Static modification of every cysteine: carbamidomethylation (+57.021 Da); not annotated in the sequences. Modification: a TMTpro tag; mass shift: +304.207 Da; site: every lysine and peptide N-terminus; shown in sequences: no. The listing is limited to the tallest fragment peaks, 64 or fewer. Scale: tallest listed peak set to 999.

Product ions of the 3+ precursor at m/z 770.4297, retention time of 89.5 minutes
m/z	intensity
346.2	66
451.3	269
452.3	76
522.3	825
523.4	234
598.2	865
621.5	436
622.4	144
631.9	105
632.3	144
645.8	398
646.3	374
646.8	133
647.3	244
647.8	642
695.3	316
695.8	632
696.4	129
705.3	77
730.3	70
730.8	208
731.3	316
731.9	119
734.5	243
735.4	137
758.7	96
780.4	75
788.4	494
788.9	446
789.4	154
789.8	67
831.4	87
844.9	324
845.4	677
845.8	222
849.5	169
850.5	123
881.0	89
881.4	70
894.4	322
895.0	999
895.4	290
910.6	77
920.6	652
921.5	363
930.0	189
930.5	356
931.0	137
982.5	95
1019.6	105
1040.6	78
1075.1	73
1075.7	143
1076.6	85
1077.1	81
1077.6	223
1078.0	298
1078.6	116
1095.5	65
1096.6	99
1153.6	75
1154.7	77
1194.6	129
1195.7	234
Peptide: WFGGMVGNHVADLVAK (confidence 99%)
PTMs: only the fixed ones
Monoisotopic mass: 2308.2647 Da
Matched intensity: 44%
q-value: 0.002
Source protein: N5,N10-methylenetetrahydromethanopterin reductase-related protein (KY5_6757, A0A291QK15)
Location: 222-237
Neutral mass: 2308.267 Da
Stretches of unproven order: W1-V6, G7-N8
Annotated peaks: 451.3 y1 | 452.3 y1 isotope | 522.3 y2 | 523.4 y2 isotope | 621.5 y3 | 622.4 y3 isotope | 645.8 b9^2 | 695.8 b10^2 | 731.3 b11^2 | 734.5 y4 | 735.4 y4 isotope | 788.4 b12^2 | 831.4 y5-H2O | 845.4 b13^2 | 849.5 y5 | 894.4 b14^2 | 920.6 y6 | 921.5 y6 isotope | 930.0 b15^2 | 982.5 b6 | 1019.6 y7 | 1153.6 b8

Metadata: The biological source of the sample is Streptomyces formicae. Sample conditions: material: whole-cell biomass; medium: SFM agar; time: 5 days growth. Proteolysis was carried out with trypsin. The fragmentation method was CID, and the measurements were made on Orbitrap Eclipse. Fragment masses are of low resolution, good to about 0.5 m/z.